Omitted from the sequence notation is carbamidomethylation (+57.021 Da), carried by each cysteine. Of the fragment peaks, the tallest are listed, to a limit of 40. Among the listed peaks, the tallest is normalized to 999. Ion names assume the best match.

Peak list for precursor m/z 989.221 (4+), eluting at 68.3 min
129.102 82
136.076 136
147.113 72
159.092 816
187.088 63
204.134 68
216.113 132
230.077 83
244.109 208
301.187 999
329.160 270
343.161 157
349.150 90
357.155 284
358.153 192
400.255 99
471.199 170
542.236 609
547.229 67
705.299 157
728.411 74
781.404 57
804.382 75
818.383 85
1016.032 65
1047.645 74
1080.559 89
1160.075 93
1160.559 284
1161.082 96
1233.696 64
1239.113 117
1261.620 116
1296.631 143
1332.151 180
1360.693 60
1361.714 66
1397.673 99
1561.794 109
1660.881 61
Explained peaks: 147.113 [y_1], 204.134 [y_2], 301.187 [y_3], 400.255 [y_4], 728.411 [y_7], 1561.794 [y_15], 781.404 [y_15^2+], 1660.881 [y_16], 1016.032 [y_20^2+], 1160.075 [y_22^2+], 1239.113 [y_24^2+], 1296.631 [y_25^2+], 1332.151 [y_26^2+], 1397.673 [y_27^2+], 357.155 [b_3], 471.199 [b_4], 542.236 [b_5], 705.299 [b_6], 818.383 [b_7], 129.102 [y_1-H2O], 329.160 [a_3], 216.113 [int GW-CO], 230.077 [int DN], 244.109 [int GW], 343.161 [int IDN], 349.150 [int NAY], 358.153 [int GWN], 136.076 [imm(Y)], 159.092 [imm(W)]
Suggested sequence: (+42.01)-AGWNAYIDNLMADGTCQDAAIVGYKDSPSVWAAVPGK 99%
Molecular formula: C175H261N45O56S2
Calculated mass: 3952.8400 Da
Share of listed intensity explained: 84%
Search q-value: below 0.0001
Protein: Profilin-1 (PFN1, P07737)
Protein positions: 2-38
Organism: Homo sapiens
Precursor neutral mass: 3952.855 Da
Residues whose order the peaks leave open: A1-W3, D8-L10, G14-T15, C16-Q17, D18-I21, G23-V30, W31-A33

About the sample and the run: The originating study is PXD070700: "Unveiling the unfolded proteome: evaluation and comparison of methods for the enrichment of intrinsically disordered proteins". Sample organism: Homo sapiens. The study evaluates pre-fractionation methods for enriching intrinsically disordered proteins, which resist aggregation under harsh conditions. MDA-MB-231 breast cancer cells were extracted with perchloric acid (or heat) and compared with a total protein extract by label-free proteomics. Perchloric acid (5%) or heat extraction of MDA-MB-231 cells; FASP digestion with trypsin; 200 ng peptides on PepMap Neo C18, 65 min gradient, Vanquish Neo with Orbitrap Exploris 240, Top20 DDA HCD. Experimental condition: strain: MDA-MB-231; material: cells; health: breast adenocarcinoma; medium: DMEM with 10% fetal bovine serum. Digested with trypsin. Peptides were fragmented with HCD and the spectra were recorded on Orbitrap Exploris 240.